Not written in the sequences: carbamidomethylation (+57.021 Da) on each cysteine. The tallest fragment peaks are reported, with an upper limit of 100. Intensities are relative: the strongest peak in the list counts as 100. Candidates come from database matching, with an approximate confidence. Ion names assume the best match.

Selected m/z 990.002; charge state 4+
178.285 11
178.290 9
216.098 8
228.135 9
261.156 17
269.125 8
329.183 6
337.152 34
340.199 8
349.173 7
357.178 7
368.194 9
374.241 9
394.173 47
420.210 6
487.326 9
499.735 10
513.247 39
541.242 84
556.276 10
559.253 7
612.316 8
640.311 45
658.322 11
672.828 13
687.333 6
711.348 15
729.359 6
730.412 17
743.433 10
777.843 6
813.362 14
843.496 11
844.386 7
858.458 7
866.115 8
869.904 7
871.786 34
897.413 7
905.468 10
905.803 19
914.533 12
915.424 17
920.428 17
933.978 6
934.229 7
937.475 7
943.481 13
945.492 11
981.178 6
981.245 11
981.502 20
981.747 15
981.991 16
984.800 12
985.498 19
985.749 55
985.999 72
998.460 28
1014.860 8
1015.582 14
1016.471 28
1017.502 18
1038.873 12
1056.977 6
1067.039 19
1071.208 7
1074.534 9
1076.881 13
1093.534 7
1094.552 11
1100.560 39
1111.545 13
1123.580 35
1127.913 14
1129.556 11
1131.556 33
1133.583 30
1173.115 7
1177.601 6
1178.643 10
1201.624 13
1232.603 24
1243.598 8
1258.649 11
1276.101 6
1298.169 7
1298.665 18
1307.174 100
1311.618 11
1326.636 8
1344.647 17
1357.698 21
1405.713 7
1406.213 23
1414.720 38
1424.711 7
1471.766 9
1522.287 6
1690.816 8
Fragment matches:
  261.156 y2+ +NK
  374.241 y3+ +I
  487.326 y4+ +L
  730.412 y6+ +NE
  843.496 y7+ +I
  914.533 y8+ +A
  1015.582 y9+ +T
  1178.643 y10+ +Y
  1424.711 y12+ +DM
  1690.816 y14+ +HE
  981.991 y17++ +SGK
  1017.502 y18++ +A
  1067.039 y19++ +V
  1123.580 y20++ +L
  1173.115 y21++ +V
  1201.624 y22++ +G
  1258.649 y23++ +N
  1307.174 y24++ +P
  871.786 y24+++
  1357.698 y25++ +T
  905.468 y25+++
  1414.720 y26++ +N
  943.481 y26+++
  981.178 y27+++ +I
  1014.860 y28+++ +T
  1076.881 y30+++ +DA
  1100.560 y31+++ +A
  1133.583 y32+++ +V
  559.253 b5+
  658.322 b6+ +V
  729.359 b7+ +A
  844.386 b8+ +D
  915.424 b9+ +A
  1016.471 b10+ +T
  1129.556 b11+ +I
  1243.598 b12+ +N
  1344.647 b13+ +T
  1298.169 y24-H2O++
  1298.665 y24-NH3++
  1405.713 y26-H2O++
  1406.213 y26-NH3++
  337.152 b3-H2O+
  394.173 b4-H2O+
  541.242 b5-H2O+
  640.311 b6-H2O+
  711.348 b7-H2O+
  897.413 b9-H2O+
  998.460 b10-H2O+
  1111.545 b11-H2O+
  1326.636 b13-H2O+
  985.498 prec-H2O++++
  985.749 prec-NH3++++
  216.098 int(NT)
  228.135 int(IN)
  269.125 int(PNG)
  329.183 int(TIN)
  357.178 int(INE)
  368.194 int(PNGV)
  905.803 y25+++ isotope
  985.999 prec-NH3++++ isotope
Candidate sequences:
1. EPQGFVADATINTPNGVLVASGKHEDMYTAINELINK | 0.99
Share of listed intensity explained: 73% | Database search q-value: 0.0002 | From protein: Ribosome-associated factor Y (yfiA, P0AD51) | Position in protein: 44-80 | Species: Escherichia coli | Measured neutral mass: 3955.979 Da | Order not shown by the fragments: E1-F5, S21-K23, H24-E25, D26-M27, N32-E33, N36-K37

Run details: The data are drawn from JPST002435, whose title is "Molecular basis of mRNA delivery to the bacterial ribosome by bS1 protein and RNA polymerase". The specimen is from Escherichia coli. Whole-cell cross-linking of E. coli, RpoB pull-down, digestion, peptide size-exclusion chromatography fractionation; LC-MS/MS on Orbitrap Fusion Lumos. Recorded for this sample: fraction: peptide SEC fraction 6. The sample was digested using trypsin. Instrument = Orbitrap Fusion Lumos; fragmentation = HCD.